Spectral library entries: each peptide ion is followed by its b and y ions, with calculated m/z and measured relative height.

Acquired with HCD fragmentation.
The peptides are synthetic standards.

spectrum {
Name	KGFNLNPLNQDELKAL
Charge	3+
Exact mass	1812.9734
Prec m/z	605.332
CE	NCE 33
m/z       Abund     Annotation
-----------------------------
132.102   120       y1
186.124   10        b2
203.139   90        y2
280.663   20        b5^2+
331.234   210       y3
333.192   20        b3
337.685   220       b6^2+
386.211   80        b7^2+
444.318   80        y4
447.235   120       b4
560.319   190       b5
563.804   20        b10^2+
570.817   30        y10^2+
573.361   40        y5
674.362   1000      b6
688.388   80        y6
771.415   30        b7
816.446   40        y7
884.499   80        b8
930.489   170       y8
998.542   30        b9
}

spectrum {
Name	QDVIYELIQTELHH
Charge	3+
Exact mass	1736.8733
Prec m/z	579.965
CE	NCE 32
m/z       Abund     Annotation
-----------------------------
136.078   310       Imm-Y
156.077   460       y1
244.093   260       b2
293.136   160       y2
318.659   70        y5^2+
343.161   400       b3
382.688   90        y6^2+
439.230   360       y7^2+
456.245   230       b4
495.772   90        y8^2+
535.262   270       y4
560.293   80        y9^2+
619.309   140       b5
636.310   1000      y5
641.825   210       y10^2+
698.367   90        y11^2+
748.351   710       b6
764.369   840       y6
861.435   230       b7
877.453   490       y7
974.519   30        b8
990.537   210       y8
1119.579  90        y9
1282.643  50        y10
}

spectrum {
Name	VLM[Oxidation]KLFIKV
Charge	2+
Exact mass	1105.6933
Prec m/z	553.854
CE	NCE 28
m/z       Abund     Annotation
-----------------------------
118.086   120       y1
213.160   430       b2
246.181   590       y2
359.265   100       y3
360.195   170       b3
447.778   250       y7^2+
495.314   160       b8^2+
504.320   1000      y8^2+
506.334   160       y4
601.374   140       b5
619.418   140       y5
747.513   290       y6
748.443   300       b6
894.548   580       y7
1007.632  90        y8
}

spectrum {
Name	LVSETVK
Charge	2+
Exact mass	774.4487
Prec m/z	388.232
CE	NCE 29
m/z       Abund     Annotation
-----------------------------
147.113   240       y1
213.160   130       b2
246.181   110       y2
347.229   160       y3
476.271   20        y4
563.304   1000      y5
662.372   330       y6
}

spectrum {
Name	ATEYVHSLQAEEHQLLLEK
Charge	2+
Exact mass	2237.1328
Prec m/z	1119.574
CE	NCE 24
m/z       Abund     Annotation
-----------------------------
389.239   400       y3
502.324   200       y4
701.325   600       b6
788.357   200       b7
837.944   800       y14^2+
868.916   200       b15^2+
887.478   200       y15^2+
901.441   200       b8
925.458   600       b16^2+
969.010   400       y16^2+
982.000   800       b17^2+
1029.500  200       b9
1046.521  1000      b18^2+
1209.647  200       y10
1337.706  400       y11
1537.822  600       y13
1674.881  400       y14
}

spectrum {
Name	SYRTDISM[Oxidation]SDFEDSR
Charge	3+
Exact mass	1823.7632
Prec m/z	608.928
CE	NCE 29
m/z       Abund     Annotation
-----------------------------
175.119   30        y1
251.103   20        b2
262.151   560       y2
312.143   50        b5^2+
327.148   70        y5^2+
368.685   20        b6^2+
377.178   250       y3
407.204   80        b3
412.201   90        b7^2+
428.178   20        y7^2+
485.719   80        b8^2+
501.695   80        y8^2+
506.221   400       y4
508.251   20        b4
529.235   20        b9^2+
545.211   60        y9^2+
586.748   30        b10^2+
623.278   570       b5
653.289   710       y5
736.362   680       b6
768.316   460       y6
787.841   70        y13^2+
823.394   410       b7
855.348   1000      y7
970.430   160       b8
1002.383  120       y8
1057.462  20        b9
1089.415  30        y9
1172.489  130       b10
}

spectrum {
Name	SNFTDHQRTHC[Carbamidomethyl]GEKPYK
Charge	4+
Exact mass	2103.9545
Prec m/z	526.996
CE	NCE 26
m/z       Abund     Annotation
-----------------------------
147.113   21        y1
202.082   253       b2
349.151   21        b3
407.229   32        y3
441.213   32        y7^2+
514.253   105       y12^3+
535.324   11        y4
552.595   84        y13^3+
586.278   347       y14^3+
612.779   11        b10^2+
635.300   1000      y15^3+
653.624   11        b16^3+
673.315   137       y16^3+
702.346   21        y11^2+
770.875   21        y12^2+
828.389   21        y13^2+
}

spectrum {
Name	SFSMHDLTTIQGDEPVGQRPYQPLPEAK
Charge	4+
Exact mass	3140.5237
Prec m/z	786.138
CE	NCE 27
m/z       Abund     Annotation
-----------------------------
147.113   30        y1
218.150   80        y2
235.108   20        b2
444.245   250       y4
510.726   40        b9^2+
527.291   300       y14^3+
567.268   20        b10^2+
590.239   20        b5
599.833   20        y10^2+
631.298   30        b11^2+
654.382   80        y6
659.808   20        b12^2+
663.862   10        y11^2+
670.341   70        y18^3+
692.373   230       y12^2+
705.266   50        b6
741.907   120       y13^2+
790.433   1000      y14^2+
818.350   120       b7
854.954   220       y15^2+
912.468   200       y16^2+
919.398   120       b8
932.453   60        b25^3+
940.979   880       y17^2+
1005.008  470       y18^2+
1020.445  200       b9
1061.550  40        y19^2+
1133.530  130       b10
1261.588  60        b11
1562.679  20        b14
}